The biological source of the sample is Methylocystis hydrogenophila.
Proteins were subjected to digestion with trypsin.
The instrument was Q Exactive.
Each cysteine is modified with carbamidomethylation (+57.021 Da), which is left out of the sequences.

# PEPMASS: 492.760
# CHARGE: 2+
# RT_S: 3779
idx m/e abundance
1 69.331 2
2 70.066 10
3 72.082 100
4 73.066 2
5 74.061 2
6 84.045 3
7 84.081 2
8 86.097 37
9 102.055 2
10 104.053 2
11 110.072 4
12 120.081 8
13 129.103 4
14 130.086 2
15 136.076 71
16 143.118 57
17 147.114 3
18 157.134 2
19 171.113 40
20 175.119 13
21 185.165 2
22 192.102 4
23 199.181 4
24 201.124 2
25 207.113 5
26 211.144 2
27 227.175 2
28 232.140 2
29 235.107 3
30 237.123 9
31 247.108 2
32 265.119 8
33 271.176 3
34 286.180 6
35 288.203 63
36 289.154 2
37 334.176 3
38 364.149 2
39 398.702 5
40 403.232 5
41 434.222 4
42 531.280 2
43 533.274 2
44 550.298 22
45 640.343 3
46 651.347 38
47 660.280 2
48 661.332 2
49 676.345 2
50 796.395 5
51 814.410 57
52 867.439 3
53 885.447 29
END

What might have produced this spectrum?
VAYTFDLR - high

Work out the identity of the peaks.
Imm-V 72.082, Imm-Y 136.076, y2 288.203, y6 814.410, a2 143.118, b2 171.113, y5 651.347, Imm-L/I 86.097, y7 885.447, y4 550.298, y1 175.119, int YT-CO 237.123, Imm-F 120.081, int YT 265.119, int AY-CO 207.113, y6-H2O 2+ 398.702, y3 403.232, y6-H2O 796.395, y7-H2O 2+ 434.222, y7-H2O 867.439, int AY 235.107, b3 334.176, y2-NH3 271.176, int YT-H2O 247.108, int TFD 364.149, Imm-T 74.061, y4-NH3 533.274

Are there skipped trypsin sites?
Zero missed sites.

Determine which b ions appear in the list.
b2 and b3.

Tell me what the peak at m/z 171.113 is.
Identity of m/z 171.113: b2 - the first 2 residues (VA), charge 1+.